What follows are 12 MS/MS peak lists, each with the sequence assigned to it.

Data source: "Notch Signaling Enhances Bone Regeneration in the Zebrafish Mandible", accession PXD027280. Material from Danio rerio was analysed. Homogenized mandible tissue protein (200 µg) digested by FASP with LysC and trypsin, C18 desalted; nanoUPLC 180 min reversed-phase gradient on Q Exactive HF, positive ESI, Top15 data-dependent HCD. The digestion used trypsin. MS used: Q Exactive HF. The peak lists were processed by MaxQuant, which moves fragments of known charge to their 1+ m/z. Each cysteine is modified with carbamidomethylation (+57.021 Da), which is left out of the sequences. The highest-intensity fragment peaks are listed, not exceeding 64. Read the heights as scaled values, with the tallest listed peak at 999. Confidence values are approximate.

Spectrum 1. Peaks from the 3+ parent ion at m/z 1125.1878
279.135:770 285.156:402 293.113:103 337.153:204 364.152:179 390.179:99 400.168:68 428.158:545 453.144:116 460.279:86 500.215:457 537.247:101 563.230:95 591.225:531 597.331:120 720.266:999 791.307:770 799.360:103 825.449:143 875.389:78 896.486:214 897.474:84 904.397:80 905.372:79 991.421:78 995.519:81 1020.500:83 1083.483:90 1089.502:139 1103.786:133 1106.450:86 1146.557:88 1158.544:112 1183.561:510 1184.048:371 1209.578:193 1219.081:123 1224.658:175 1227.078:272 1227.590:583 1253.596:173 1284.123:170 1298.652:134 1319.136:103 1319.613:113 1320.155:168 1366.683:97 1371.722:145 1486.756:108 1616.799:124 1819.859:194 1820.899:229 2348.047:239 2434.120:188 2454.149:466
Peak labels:
b3	285.156
int(YE)	293.113
int(YEA)	364.152
b4-NH3	428.158
int(CYE)	453.144
y4	460.279
b5-NH3	591.225
y5	597.331
b6-NH3	720.266
b7-NH3	791.307
y7	825.449
y8	896.486
b8-NH3	904.397
b9-NH3	991.421
y23 2+	1183.561
y12	1224.658
y24 2+	1227.078
y24 2+ 13C	1227.590
y26 2+	1319.136
y13	1371.722
y14	1486.756
Sequence: LNGCYEALSGGTTTEGFEDFTGGIAEVHELAK
Certainty: strong
Mods: only the fixed ones
Intensity explained: 51%
Taxon: Danio rerio

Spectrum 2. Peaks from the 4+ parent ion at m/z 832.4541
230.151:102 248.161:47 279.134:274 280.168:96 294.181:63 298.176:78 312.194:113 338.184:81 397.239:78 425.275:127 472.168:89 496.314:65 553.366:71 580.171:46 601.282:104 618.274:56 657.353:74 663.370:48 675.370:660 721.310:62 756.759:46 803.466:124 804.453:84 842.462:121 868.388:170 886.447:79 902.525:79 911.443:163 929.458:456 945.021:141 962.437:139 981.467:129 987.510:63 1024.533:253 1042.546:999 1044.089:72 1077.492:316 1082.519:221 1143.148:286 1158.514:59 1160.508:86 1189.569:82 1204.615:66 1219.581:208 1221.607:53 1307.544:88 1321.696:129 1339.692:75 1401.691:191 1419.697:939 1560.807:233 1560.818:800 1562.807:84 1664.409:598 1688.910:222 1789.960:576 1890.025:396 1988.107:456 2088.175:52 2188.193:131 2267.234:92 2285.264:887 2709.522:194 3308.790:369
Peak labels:
y2-H2O	230.151
y2	248.161
int(PTV-H2O)	280.168
int(PTL-H2O)	294.181
int(PTV)	298.176
int(PTL)	312.194
y6 2+	338.184
int(PTLI)	425.275
b5-H2O	472.168
int(PTVVV)	496.314
b6	618.274
y6-H2O	657.353
y18 3+	663.370
y6	675.370
y7	803.466
y8	902.525
b9-H2O	911.443
b9	929.458
y17 2+	945.021
b10-H2O	1024.533
b10	1042.546
y19 2+	1044.089
y21 2+	1143.148
b23-NH3 2+	1204.615
b13-H2O	1321.696
b13	1339.692
y14	1560.807
y15	1688.910
y16	1789.960
y18	1988.107
y20	2188.193
y21-H2O	2267.234
y21	2285.264
y25	2709.522
Sequence: EASDSKPTLIPTVVVTKPTETTEVKPTTQTK
Certainty: strong
Mods: none
Intensity explained: 55%
Taxon: Danio rerio

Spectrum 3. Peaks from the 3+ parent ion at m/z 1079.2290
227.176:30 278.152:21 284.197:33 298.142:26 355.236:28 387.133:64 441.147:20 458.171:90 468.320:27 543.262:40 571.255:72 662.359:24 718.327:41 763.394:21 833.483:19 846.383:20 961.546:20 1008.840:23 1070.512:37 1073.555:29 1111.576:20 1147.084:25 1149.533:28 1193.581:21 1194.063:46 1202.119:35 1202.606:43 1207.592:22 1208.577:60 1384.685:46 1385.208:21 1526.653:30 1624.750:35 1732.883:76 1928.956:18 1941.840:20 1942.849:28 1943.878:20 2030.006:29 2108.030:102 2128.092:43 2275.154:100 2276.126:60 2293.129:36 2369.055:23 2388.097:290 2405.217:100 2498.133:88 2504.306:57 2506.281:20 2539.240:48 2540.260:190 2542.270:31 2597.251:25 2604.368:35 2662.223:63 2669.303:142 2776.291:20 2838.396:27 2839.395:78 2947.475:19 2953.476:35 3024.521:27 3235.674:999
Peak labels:
b3	284.197
int(VALA)	355.236
b5	468.320
b8	833.483
b9	961.546
p-NH3 3+	1073.555
y21-NH3 2+	1193.581
y21 2+	1202.119
y24 2+	1384.685
y19	2128.092
y20	2275.154
y22	2540.260
b24-H2O	2604.368
y23	2669.303
y25	2839.395
p	3235.674
Sequence: IVALAVEHQFVTPLTAMLVESNEEGRPER
Certainty: strong
Mods: none
Intensity explained: 47%
Taxon: Danio rerio

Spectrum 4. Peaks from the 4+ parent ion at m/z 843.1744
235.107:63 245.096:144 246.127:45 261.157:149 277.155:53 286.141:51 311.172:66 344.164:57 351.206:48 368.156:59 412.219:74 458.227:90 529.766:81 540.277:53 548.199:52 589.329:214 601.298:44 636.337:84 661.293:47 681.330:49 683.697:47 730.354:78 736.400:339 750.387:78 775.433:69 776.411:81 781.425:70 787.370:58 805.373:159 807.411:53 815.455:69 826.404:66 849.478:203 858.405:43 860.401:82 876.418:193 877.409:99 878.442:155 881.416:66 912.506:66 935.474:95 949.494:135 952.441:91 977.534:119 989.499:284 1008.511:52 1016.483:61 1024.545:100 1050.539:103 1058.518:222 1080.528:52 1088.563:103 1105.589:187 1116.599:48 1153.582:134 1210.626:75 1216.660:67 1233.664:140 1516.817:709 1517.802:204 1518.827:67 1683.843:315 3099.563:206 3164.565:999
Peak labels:
int(YA)	235.107
y2	261.157
b3-H2O	311.172
int(PSVQ)	412.219
b4	458.227
int(PSVQQ)	540.277
y5	589.329
y6	736.400
y13-NH3 2+	750.387
b7-H2O	787.370
b7	805.373
y14 2+	815.455
y7	849.478
b8-H2O	858.405
b8	876.418
y8	977.534
b9	989.499
b10-H2O	1058.518
y9-NH3	1088.563
y9	1105.589
y10	1233.664
y13	1516.817
Sequence: ISQEPSYALSVSDFTDLPSVQQQLFTNINK
Certainty: strong
Mods: none
Intensity explained: 44%
Taxon: Danio rerio

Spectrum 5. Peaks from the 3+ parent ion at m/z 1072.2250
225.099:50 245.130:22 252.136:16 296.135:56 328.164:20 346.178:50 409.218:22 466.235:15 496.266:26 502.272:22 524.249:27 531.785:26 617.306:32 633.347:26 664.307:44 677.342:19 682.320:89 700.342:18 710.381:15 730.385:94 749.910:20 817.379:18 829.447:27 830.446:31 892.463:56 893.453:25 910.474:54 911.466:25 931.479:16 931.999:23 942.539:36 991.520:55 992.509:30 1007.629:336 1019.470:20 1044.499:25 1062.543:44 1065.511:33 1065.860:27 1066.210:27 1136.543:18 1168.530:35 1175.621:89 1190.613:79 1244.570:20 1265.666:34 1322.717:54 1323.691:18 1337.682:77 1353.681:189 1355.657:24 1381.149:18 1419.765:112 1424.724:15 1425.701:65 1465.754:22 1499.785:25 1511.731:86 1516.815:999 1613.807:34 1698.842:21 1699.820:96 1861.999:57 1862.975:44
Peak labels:
b2	225.099
int(PF)	245.130
int(PPG)	252.136
b3	296.135
int(PFT-H2O)	328.164
int(PFT)	346.178
b4	409.218
b10 2+	496.266
b5	524.249
b11 2+	531.785
y12 2+	633.347
b7-H2O	664.307
b13 2+	677.342
b7	682.320
y14 2+	710.381
y15-H2O 2+	749.910
b9	892.463
y18 2+	931.479
b10	991.520
b11	1062.543
p-H2O 3+	1066.210
b12	1190.613
y12	1265.666
y13	1322.717
y26-NH3 2+	1337.682
b13	1353.681
y14	1419.765
y15-NH3	1499.785
y15	1516.815
b16	1698.842
y18	1861.999
Sequence: SHAIDSAPIVAQYPFTPPGPPTSLQVSHATK
Certainty: strong
Mods: none
Intensity explained: 62%
Taxon: Danio rerio

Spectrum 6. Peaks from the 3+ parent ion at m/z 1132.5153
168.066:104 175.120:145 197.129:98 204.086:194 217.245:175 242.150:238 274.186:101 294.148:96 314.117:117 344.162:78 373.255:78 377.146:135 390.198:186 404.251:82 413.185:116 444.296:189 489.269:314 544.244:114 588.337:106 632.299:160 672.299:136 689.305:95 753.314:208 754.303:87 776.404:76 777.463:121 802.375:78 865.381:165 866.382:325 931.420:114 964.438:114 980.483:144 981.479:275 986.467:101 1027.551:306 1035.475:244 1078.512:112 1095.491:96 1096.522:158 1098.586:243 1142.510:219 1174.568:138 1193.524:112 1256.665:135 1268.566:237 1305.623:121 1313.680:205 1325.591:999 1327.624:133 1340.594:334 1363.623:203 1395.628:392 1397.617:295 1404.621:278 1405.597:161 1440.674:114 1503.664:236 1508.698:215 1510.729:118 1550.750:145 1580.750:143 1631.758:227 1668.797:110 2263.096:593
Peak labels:
y1	175.120
y2	274.186
y3	373.255
y4	444.296
y7	777.463
y19-NH3 2+	931.420
y9	1027.551
y22-H2O 2+	1095.491
y10	1098.586
y12	1256.665
y13	1313.680
y31-H2O 2+	1580.750
Sequence: CGLVPVM(ox)AEQSNSQSCSSGSGGTASYYAVAVVR
Certainty: strong
Mods: oxidation on M7
Intensity explained: 16%
Taxon: Danio rerio

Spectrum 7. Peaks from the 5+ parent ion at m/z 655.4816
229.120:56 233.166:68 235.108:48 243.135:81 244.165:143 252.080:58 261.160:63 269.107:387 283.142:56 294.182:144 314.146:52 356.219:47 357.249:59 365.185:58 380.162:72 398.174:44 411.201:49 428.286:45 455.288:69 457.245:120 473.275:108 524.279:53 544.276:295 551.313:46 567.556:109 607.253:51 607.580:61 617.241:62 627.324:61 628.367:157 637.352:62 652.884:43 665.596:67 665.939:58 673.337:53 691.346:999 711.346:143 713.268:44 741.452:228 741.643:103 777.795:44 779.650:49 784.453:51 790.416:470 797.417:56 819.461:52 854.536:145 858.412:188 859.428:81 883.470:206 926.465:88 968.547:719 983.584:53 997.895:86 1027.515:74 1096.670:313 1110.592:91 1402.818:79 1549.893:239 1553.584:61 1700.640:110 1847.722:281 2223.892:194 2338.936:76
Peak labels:
int(LD)	229.120
int(FL-CO)	233.166
int(FS)	235.108
int(FL)	261.160
b2	269.107
y2	294.182
int(FSY-H2O)	380.162
int(FSY)	398.174
y3	457.245
y4	544.276
b14 3+	567.556
b16 3+	665.596
y5-H2O	673.337
y5	691.346
b12 2+	713.268
b18 3+	741.643
b19 3+	779.650
y6	790.416
b16 2+	997.895
b13	1553.584
b14	1700.640
b15	1847.722
Sequence: MHSEDSPDHHDHQFFFLDNM(ox)VFSYFK
Certainty: very strong
Mods: oxidation on M20
Intensity explained: 45%
Taxon: Danio rerio

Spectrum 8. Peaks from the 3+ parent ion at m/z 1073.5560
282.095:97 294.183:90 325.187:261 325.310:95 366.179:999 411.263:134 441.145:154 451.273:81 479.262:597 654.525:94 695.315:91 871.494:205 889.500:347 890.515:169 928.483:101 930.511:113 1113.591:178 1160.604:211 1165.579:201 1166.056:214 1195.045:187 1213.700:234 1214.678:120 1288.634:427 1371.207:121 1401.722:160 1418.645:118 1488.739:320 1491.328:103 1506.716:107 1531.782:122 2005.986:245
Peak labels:
int(PIN)	325.187
b3	366.179
int(PITV)	411.263
b4	479.262
b8-H2O	871.494
b8	889.500
y7	930.511
y20 2+	1165.579
b11	1213.700
y10	1288.634
y11	1401.722
y12	1488.739
y17	2005.986
Sequence: DIHLPITVPINPDGTFSINEDFLSWIHK
Certainty: strong
Mods: none
Intensity explained: 63%
Taxon: Danio rerio

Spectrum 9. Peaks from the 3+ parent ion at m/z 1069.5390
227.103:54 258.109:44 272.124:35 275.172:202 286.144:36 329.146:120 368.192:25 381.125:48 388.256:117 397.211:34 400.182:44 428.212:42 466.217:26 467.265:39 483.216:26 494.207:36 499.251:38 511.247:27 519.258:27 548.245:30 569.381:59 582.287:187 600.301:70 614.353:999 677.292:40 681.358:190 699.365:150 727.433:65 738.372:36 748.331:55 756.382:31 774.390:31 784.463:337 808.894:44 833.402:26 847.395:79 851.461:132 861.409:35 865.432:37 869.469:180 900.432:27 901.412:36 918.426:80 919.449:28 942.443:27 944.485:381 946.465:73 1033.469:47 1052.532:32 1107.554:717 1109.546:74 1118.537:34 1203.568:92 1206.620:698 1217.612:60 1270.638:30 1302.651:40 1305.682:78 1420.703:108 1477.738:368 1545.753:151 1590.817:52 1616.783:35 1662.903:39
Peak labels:
int(PE)	227.103
int(QE)	258.109
b3	272.124
y3	275.172
b4	329.146
int(YCG)	381.125
y4	388.256
int(GLPE)	397.211
int(AQEA)	400.182
b5	428.212
int(YCGL)	494.207
b6	499.251
b7-H2O	582.287
b7	600.301
y6	614.353
b8-H2O	681.358
b8	699.365
y7	727.433
b9-H2O	738.372
b9	756.382
y8	784.463
b10-H2O	851.461
b10	869.469
y9	944.485
b12-H2O	1052.532
y10	1107.554
y11	1206.620
b13	1217.612
b14-H2O	1270.638
y12	1305.682
y13	1420.703
y14	1477.738
b16	1545.753
y15	1590.817
b17	1616.783
Sequence: VDGGVATVGISNFAQEALGDVVYCGLPEIGAK
Certainty: very strong
Mods: only the fixed ones
Intensity explained: 83%
Taxon: Danio rerio

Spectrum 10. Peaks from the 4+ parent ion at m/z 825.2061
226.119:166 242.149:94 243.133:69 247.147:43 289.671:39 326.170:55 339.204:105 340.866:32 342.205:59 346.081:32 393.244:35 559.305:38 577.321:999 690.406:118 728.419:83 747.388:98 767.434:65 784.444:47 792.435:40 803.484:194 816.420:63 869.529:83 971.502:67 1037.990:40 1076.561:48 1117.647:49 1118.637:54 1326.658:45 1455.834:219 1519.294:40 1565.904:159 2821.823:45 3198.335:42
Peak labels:
int(PQ)	226.119
int(QL)	242.149
b2	243.133
int(PVE)	326.170
int(LPQ)	339.204
int(VEL)	342.205
y5	577.321
y6	690.406
y13 2+	728.419
y7	803.484
b8-H2O	971.502
b9	1076.561
y10	1117.647
y13	1455.834
y14-H2O	1565.904
Sequence: ELPQLFNFSPVELSIQPQLNSILIPPHAR
Certainty: strong
Mods: none
Intensity explained: 74%
Taxon: Danio rerio

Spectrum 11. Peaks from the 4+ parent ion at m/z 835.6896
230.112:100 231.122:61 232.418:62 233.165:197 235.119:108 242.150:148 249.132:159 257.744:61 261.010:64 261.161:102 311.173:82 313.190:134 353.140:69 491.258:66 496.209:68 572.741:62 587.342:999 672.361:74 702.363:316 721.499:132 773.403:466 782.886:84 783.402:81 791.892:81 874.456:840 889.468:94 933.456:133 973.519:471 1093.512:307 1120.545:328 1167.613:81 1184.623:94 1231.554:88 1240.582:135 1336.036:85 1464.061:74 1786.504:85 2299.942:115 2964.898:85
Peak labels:
int(QT)	230.112
a2	233.165
int(IQ)	242.150
b2	261.161
y5	587.342
y6	702.363
y7	773.403
y8	874.456
y9	973.519
b10	1093.512
y10	1120.545
b11	1240.582
Sequence: FLAGEFTTPEFIQTLVIALQM(ox)VTADPETIK
Certainty: strong
Mods: oxidation on M21
Intensity explained: 65%

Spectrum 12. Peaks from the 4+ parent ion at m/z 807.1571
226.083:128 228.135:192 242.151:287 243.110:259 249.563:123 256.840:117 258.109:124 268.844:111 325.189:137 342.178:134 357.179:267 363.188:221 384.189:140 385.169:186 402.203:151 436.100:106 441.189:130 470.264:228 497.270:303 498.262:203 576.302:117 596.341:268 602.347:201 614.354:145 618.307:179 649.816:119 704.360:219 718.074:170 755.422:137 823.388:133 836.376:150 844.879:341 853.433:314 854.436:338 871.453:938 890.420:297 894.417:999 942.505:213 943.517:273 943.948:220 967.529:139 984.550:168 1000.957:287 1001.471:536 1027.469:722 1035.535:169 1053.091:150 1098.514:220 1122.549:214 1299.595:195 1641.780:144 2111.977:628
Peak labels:
int(VQ)	228.135
int(IQ)	242.151
int(QN)	243.110
int(QE)	258.109
int(QNV)	342.178
int(VQE)	357.179
y3	363.188
b4-H2O	384.189
b4-NH3	385.169
b4	402.203
int(IVQE)	470.264
b5-H2O	497.270
b5-NH3	498.262
y5	576.302
b6-H2O	596.341
b6	614.354
y6	704.360
y15-NH3 2+	836.376
y15 2+	844.879
b8-H2O	853.433
b8-NH3	854.436
b8	871.453
y8	890.420
y16 2+	894.417
y17 2+	943.948
b9	984.550
y18 2+	1000.957
y9	1027.469
y10	1098.514
y19-NH3	2111.977
Sequence: QSSVIVQEIIQNVVENFAEAHGEQNVSEK
Certainty: very strong
Mods: none
Intensity explained: 70%
Taxon: Danio rerio